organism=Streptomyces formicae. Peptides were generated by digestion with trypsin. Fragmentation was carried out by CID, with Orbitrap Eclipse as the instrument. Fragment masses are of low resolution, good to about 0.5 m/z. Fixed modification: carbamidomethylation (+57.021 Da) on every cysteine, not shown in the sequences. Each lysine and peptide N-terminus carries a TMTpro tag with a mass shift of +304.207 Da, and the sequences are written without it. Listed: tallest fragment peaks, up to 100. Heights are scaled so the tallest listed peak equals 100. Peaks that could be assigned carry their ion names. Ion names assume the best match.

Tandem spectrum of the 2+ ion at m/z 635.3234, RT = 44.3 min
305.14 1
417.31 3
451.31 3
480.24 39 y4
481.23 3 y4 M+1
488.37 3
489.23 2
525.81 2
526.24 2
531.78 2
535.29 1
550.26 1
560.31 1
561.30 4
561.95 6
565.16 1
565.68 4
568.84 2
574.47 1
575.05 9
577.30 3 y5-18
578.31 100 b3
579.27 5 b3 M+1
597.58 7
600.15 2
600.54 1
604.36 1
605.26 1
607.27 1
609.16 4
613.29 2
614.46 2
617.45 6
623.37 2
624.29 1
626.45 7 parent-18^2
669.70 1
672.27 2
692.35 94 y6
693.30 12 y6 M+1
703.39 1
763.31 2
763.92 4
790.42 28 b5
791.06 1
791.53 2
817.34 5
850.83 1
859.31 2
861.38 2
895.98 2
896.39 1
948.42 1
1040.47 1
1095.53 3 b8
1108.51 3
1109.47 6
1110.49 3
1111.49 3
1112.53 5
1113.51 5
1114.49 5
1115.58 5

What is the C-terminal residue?
Arginine, R.

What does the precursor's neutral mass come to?
Evaluating 2 × (m/z − 1.00728) gives 1268.632 Da.

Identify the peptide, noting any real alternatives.
GTDPDASFR - secure, 99%

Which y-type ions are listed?
y4 and y6.

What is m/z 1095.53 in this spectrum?
For m/z 1095.53, the assignment is b8: the first 8 residues (GTDPDASF), charge 1+.